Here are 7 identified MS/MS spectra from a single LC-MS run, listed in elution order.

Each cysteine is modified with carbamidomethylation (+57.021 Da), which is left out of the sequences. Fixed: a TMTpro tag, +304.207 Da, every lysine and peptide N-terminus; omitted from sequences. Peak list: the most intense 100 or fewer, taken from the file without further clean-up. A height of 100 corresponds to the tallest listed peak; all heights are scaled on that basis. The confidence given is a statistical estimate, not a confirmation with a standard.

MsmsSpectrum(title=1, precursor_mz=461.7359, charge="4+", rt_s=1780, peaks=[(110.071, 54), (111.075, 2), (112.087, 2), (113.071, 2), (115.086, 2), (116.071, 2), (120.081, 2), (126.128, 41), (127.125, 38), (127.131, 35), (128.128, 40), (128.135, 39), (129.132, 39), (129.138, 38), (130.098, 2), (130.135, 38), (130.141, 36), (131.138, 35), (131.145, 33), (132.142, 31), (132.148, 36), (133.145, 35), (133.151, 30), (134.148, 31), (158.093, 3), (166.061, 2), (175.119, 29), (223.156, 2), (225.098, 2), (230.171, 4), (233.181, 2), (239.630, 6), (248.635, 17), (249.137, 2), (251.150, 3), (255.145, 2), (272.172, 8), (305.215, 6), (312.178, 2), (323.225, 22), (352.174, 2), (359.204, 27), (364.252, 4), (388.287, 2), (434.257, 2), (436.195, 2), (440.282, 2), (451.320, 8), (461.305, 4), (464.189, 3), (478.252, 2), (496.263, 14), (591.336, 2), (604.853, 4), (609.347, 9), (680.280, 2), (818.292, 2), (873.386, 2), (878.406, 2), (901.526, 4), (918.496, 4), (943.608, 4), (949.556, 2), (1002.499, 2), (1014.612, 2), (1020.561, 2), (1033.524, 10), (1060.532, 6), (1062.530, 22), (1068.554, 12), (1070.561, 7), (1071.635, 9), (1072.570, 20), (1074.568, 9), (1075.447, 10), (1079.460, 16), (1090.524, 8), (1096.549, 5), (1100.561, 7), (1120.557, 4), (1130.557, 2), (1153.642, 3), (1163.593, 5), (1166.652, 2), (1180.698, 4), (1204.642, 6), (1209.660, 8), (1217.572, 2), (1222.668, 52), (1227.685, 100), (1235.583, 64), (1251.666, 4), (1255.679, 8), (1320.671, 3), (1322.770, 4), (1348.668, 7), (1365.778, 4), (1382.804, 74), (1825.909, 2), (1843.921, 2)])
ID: LNRDDDSDLHSPR
Confidence: 99%
Lower-ranked matches: -
Bonds covered: 8 of 12
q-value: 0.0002
Precursor neutral mass: 1842.914 Da
Residues whose order the peaks leave open: L1-D5
Interpreted peaks: Imm-H (110.07) | Imm-H isotope (111.08) | Imm-R-NH3 (112.09) | reporter ion (126.13) | reporter ion (127.13) | reporter ion (127.13) | reporter ion (128.13) | reporter ion (128.14) | reporter ion (129.13) | reporter ion (129.14) | reporter ion (130.14) | reporter ion (130.14) | reporter ion (131.14) | reporter ion (131.15) | reporter ion (132.14) | reporter ion (132.15) | reporter ion (133.15) | reporter ion (133.15) | reporter ion (134.15) | y1-NH3+ (158.09) | y1+ (175.12) | y4-H2O++ (239.63) | y4++ (248.64) | y4++ isotope (249.14) | y2-NH3+ (255.15) | y2+ (272.17) | whole tag (305.22) | y3+ (359.20) | y4-H2O+ (478.25) | y4+ (496.26) | y5-H2O+ (591.34) | y5+ (609.35) | b5+ (918.50) | b6+ (1033.52) | b7+ (1120.56) | b8-H2O+ (1217.57) | b8+ (1235.58) | a9+ (1320.67) | b9+ (1348.67) | precursor+ (1843.92)

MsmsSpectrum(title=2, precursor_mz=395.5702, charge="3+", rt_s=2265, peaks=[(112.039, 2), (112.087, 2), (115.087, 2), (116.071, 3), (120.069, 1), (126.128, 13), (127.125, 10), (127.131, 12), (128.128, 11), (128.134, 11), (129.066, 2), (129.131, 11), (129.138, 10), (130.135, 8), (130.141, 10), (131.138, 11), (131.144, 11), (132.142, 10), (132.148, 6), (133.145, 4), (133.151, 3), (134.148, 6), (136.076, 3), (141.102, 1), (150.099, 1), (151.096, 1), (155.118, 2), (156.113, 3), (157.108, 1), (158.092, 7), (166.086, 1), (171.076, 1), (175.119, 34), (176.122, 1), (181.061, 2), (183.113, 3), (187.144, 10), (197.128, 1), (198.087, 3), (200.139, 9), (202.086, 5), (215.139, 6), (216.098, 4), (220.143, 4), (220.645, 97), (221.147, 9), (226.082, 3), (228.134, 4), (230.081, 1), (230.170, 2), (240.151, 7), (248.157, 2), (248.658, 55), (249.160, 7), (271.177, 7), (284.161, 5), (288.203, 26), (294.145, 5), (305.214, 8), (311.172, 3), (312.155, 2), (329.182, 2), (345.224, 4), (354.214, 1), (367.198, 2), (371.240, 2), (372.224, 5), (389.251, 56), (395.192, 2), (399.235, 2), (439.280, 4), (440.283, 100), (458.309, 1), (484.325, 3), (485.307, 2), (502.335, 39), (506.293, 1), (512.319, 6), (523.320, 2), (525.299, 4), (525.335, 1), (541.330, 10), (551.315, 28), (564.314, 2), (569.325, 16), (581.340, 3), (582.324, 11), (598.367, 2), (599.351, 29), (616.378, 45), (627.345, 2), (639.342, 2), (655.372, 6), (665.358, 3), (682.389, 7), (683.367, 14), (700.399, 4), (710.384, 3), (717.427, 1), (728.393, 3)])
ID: YTNLTLR
Confidence: 99%
Lower-ranked matches: -
Bonds covered: 6 of 6
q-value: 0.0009
Precursor neutral mass: 1183.689 Da
Residues whose order the peaks leave open: none
Interpreted peaks: Imm-R-NH3 (112.09) | reporter ion (126.13) | reporter ion (127.13) | reporter ion (127.13) | reporter ion (128.13) | reporter ion (128.13) | reporter ion (129.13) | reporter ion (129.14) | reporter ion (130.14) | reporter ion (130.14) | reporter ion (131.14) | reporter ion (131.14) | reporter ion (132.14) | reporter ion (132.15) | reporter ion (133.15) | reporter ion (133.15) | reporter ion (134.15) | Imm-Y (136.08) | y1-H2O+ (157.11) | y1-NH3+ (158.09) | y1+ (175.12) | y1+ isotope (176.12) | LT-CO internal (187.14) | LT-H2O internal (197.13) | TN-H2O internal (198.09) | NL-CO internal (200.14) | LT internal (215.14) | TN internal (216.10) | NL internal (228.13) | y2-NH3+ (271.18) | y2+ (288.20) | whole tag (305.21) | TNL-H2O internal (311.17) | TNL internal (329.18) | y3-H2O+ (371.24) | y3-NH3+ (372.22) | y3+ (389.25) | a1+ (440.28) | y4-H2O+ (484.33) | y4-NH3+ (485.31) | y4+ (502.34) | a2+ (541.33) | b2-H2O+ (551.32) | b2+ (569.33) | y5-H2O+ (598.37) | y5-NH3+ (599.35) | y5+ (616.38) | a3+ (655.37) | b3-H2O+ (665.36) | b3+ (683.37) | y6-NH3+ (700.40) | y6+ (717.43)

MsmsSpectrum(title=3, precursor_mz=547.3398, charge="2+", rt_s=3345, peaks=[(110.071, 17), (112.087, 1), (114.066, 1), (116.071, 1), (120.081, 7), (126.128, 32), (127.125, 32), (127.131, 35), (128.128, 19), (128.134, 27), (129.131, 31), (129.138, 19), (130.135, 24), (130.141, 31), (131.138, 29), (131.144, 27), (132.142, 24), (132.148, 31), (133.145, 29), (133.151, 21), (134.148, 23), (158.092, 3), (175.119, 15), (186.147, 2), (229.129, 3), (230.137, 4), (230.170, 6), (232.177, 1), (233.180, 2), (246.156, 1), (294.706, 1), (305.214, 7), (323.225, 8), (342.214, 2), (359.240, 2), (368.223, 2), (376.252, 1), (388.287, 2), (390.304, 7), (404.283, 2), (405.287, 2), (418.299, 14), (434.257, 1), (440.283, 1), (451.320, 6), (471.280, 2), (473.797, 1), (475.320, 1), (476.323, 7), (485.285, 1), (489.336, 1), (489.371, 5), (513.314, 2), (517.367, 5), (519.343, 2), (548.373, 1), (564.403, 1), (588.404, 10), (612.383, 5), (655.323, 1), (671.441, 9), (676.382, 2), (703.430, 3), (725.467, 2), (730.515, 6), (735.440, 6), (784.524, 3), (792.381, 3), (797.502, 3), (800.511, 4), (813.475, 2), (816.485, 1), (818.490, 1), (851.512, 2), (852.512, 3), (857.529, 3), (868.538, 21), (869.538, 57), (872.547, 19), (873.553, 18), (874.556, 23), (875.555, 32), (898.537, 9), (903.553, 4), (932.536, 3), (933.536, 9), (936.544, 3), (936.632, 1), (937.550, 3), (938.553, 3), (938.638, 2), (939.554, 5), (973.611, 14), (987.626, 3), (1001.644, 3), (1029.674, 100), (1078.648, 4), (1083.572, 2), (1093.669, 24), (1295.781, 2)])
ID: IVAM[Oxidation]IAR
Confidence: 90%
Lower-ranked matches: -
Bonds covered: 6 of 6
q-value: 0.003
Precursor neutral mass: 1092.665 Da
Residues whose order the peaks leave open: none
Interpreted peaks: Imm-R-NH3 (112.09) | reporter ion (126.13) | reporter ion (127.13) | reporter ion (127.13) | reporter ion (128.13) | reporter ion (128.13) | reporter ion (129.13) | reporter ion (129.14) | reporter ion (130.14) | reporter ion (130.14) | reporter ion (131.14) | reporter ion (131.14) | reporter ion (132.14) | reporter ion (132.15) | reporter ion (133.15) | reporter ion (133.15) | reporter ion (134.15) | y1-NH3+ (158.09) | y1+ (175.12) | y2-NH3+ (229.13) | y2+ (246.16) | whole tag (305.21) | y3-NH3+ (342.21) | y3+ (359.24) | a1+ (390.30) | b1+ (418.30) | a2+ (489.37) | y5-CH4SO+ (513.31) | b2+ (517.37) | b3+ (588.40) | y6-CH4SO+ (612.38) | b4-CH4SO+ (671.44) | y6+ (676.38) | b4+ (735.44) | b5-CH4SO+ (784.52) | precursor+ (1093.67)

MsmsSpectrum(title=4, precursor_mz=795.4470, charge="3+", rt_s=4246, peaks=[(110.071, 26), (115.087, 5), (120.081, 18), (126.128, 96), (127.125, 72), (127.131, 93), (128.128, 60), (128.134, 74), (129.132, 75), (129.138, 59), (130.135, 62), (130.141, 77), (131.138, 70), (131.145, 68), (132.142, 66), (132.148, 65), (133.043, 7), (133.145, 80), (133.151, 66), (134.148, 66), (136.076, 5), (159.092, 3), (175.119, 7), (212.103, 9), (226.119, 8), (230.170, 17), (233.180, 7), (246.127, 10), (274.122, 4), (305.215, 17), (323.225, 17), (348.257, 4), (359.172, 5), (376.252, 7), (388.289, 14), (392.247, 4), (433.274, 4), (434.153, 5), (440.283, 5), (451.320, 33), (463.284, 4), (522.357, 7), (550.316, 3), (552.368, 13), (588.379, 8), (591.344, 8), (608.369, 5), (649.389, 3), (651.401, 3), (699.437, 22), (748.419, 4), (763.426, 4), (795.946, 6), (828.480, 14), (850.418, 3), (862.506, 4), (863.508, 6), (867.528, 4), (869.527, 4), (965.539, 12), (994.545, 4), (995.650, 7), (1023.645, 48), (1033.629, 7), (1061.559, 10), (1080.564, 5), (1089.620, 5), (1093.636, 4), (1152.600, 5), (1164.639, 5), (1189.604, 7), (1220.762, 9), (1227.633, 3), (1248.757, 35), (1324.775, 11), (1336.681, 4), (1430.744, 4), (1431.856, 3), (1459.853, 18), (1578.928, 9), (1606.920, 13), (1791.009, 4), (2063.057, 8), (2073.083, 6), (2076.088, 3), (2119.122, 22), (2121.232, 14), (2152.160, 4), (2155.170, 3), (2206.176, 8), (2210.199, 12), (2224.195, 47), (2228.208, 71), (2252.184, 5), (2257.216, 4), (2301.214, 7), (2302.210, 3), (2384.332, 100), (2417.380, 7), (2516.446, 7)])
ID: SASVNKEPICLTGIMR
Confidence: 90%
Lower-ranked matches: -
Bonds covered: 9 of 15
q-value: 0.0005
Precursor neutral mass: 2383.319 Da
Residues whose order the peaks leave open: P8-I9, C10-M15
Interpreted peaks: reporter ion (126.13) | reporter ion (127.13) | reporter ion (127.13) | reporter ion (128.13) | reporter ion (128.13) | reporter ion (129.13) | reporter ion (129.14) | reporter ion (130.14) | reporter ion (130.14) | reporter ion (131.14) | reporter ion (131.15) | reporter ion (132.14) | reporter ion (132.15) | Imm-C(cam) (133.04) | reporter ion (133.15) | reporter ion (133.15) | reporter ion (134.15) | y1+ (175.12) | whole tag (305.22) | b1+ (392.25) | b2+ (463.28) | b3+ (550.32) | b4+ (649.39) | b5+ (763.43) | y7+ (850.42) | y10+ (1189.60) | b7+ (1324.78) | b11-NH3+ (1791.01) | b15+ (2210.20) | precursor+ (2384.33)

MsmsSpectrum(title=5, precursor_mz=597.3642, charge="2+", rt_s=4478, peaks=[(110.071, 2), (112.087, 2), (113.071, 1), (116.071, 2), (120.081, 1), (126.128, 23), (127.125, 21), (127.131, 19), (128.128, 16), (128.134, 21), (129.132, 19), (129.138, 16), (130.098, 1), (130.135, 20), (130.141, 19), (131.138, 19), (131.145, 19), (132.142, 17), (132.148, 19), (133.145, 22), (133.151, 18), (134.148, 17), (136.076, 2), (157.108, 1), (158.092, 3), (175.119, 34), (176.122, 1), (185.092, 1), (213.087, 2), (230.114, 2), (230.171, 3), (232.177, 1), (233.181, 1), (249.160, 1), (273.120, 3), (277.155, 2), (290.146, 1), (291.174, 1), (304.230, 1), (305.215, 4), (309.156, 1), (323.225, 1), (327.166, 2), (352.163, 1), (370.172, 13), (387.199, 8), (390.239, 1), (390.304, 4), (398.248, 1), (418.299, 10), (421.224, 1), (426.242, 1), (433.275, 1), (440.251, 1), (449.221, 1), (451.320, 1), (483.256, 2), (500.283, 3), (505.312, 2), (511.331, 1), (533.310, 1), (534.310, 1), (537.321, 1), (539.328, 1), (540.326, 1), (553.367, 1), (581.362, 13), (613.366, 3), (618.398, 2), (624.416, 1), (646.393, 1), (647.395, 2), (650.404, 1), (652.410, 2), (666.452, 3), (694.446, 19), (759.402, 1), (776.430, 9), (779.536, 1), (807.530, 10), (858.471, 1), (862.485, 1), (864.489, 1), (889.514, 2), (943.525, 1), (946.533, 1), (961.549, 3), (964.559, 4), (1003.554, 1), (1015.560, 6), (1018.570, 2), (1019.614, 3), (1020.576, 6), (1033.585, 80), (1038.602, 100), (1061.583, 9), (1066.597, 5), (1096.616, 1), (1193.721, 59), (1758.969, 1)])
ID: IYLLPDR
Confidence: 99%
Lower-ranked matches: -
Bonds covered: 6 of 6
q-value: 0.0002
Precursor neutral mass: 1192.714 Da
Residues whose order the peaks leave open: none
Interpreted peaks: Imm-R-NH3 (112.09) | reporter ion (126.13) | reporter ion (127.13) | reporter ion (127.13) | reporter ion (128.13) | reporter ion (128.13) | reporter ion (129.13) | reporter ion (129.14) | reporter ion (130.14) | reporter ion (130.14) | reporter ion (131.14) | reporter ion (131.15) | reporter ion (132.14) | reporter ion (132.15) | reporter ion (133.15) | reporter ion (133.15) | reporter ion (134.15) | Imm-Y (136.08) | y1-H2O+ (157.11) | y1-NH3+ (158.09) | y1+ (175.12) | y1+ isotope (176.12) | y2-NH3+ (273.12) | y2+ (290.15) | whole tag (305.22) | y3-NH3+ (370.17) | y3+ (387.20) | YLL internal (390.24) | a1+ (390.30) | b1+ (418.30) | y4-NH3+ (483.26) | y4+ (500.28) | a2+ (553.37) | b2+ (581.36) | y5+ (613.37) | a3+ (666.45) | b3+ (694.45) | y6-NH3+ (759.40) | y6+ (776.43) | a4+ (779.54) | b4+ (807.53) | b6+ (1019.61) | precursor+ (1193.72)

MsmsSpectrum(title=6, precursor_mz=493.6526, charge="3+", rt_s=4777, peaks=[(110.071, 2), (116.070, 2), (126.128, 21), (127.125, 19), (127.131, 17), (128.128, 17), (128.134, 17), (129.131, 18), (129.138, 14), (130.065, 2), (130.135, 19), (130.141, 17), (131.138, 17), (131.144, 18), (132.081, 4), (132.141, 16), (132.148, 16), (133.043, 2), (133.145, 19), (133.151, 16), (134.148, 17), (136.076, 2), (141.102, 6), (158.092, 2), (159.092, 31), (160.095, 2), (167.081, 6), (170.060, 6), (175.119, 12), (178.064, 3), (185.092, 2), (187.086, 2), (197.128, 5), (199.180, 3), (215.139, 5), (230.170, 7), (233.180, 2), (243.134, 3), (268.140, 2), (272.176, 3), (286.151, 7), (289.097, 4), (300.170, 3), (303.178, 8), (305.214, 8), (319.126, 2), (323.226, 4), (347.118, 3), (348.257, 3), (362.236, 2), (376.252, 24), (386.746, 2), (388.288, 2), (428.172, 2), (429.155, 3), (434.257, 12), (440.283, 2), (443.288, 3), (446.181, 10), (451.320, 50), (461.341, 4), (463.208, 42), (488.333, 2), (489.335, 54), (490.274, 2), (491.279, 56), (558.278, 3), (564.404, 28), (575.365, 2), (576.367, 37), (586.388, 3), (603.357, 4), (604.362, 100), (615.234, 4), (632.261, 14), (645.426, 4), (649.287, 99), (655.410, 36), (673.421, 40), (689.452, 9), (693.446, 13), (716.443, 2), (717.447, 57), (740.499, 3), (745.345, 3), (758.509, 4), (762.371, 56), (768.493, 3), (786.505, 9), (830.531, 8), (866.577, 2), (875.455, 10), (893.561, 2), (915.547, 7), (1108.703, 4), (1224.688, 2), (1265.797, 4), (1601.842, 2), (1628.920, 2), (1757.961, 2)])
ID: ALPSLELK
Confidence: 99%
Lower-ranked matches: -
Bonds covered: 7 of 7
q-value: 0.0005
Precursor neutral mass: 1477.936 Da
Residues whose order the peaks leave open: none
Interpreted peaks: reporter ion (126.13) | reporter ion (127.13) | reporter ion (127.13) | reporter ion (128.13) | reporter ion (128.13) | reporter ion (129.13) | reporter ion (129.14) | reporter ion (130.14) | reporter ion (130.14) | reporter ion (131.14) | reporter ion (131.14) | reporter ion (132.14) | reporter ion (132.15) | reporter ion (133.15) | reporter ion (133.15) | reporter ion (134.15) | whole tag (305.21) | a1+ (348.26) | b1+ (376.25) | y1+ (451.32) | a2+ (461.34) | b2+ (489.34) | y2+ (564.40) | b3+ (586.39) | a4+ (645.43) | b4-H2O+ (655.41) | b4+ (673.42) | y3+ (693.45) | a5+ (758.51) | b5-H2O+ (768.49) | b5+ (786.51) | y5+ (893.56) | b6+ (915.55)

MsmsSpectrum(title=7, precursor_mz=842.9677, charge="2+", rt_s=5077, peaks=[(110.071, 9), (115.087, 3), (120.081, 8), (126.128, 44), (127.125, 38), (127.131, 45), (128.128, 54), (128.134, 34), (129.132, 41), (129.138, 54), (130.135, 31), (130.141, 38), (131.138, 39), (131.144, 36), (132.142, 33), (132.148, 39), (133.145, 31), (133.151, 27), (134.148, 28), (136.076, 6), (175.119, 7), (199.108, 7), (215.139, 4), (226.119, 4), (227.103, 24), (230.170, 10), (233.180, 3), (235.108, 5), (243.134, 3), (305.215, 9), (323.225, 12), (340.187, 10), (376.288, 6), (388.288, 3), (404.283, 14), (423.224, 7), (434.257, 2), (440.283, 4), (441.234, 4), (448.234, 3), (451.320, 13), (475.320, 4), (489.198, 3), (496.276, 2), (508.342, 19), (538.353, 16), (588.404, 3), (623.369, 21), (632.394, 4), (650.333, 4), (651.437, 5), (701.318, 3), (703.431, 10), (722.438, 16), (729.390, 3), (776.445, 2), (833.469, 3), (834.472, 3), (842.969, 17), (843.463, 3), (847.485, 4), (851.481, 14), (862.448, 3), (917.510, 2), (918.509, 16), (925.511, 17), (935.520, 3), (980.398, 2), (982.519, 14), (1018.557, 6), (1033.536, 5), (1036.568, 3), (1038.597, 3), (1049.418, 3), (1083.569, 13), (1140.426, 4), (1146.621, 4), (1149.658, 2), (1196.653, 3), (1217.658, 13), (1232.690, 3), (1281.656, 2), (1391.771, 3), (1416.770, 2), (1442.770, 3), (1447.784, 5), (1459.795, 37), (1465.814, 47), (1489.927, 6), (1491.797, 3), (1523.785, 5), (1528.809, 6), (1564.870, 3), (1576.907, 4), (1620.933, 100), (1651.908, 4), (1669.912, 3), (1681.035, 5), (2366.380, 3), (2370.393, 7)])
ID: VALDMTTLTIM[Oxidation]R
Confidence: 90%
Lower-ranked matches: -
Bonds covered: 9 of 11
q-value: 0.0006
Precursor neutral mass: 1683.921 Da
Residues whose order the peaks leave open: T9-M11
Interpreted peaks: reporter ion (126.13) | reporter ion (127.13) | reporter ion (127.13) | reporter ion (128.13) | reporter ion (128.13) | reporter ion (129.13) | reporter ion (129.14) | reporter ion (130.14) | reporter ion (130.14) | reporter ion (131.14) | reporter ion (131.14) | reporter ion (132.14) | reporter ion (132.15) | reporter ion (133.15) | reporter ion (133.15) | reporter ion (134.15) | y1+ (175.12) | whole tag (305.22) | a1+ (376.29) | b1+ (404.28) | b2+ (475.32) | b3+ (588.40) | b4+ (703.43) | b5+ (834.47) | precursor++ (842.97) | b6-H2O+ (917.51) | y8-CH4SO+ (918.51) | b6+ (935.52) | b7-H2O+ (1018.56) | y9-CH4SO+ (1033.54) | b7+ (1036.57) | y10-CH4SO+ (1146.62) | b8+ (1149.66) | y11-CH4SO+ (1217.66) | b9-H2O+ (1232.69) | y11+ (1281.66)

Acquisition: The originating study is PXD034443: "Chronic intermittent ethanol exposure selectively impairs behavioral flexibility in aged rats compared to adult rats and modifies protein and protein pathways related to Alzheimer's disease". The material is from Rattus norvegicus. The protease used was trypsin. Mass spectrometer used: Q Exactive HF.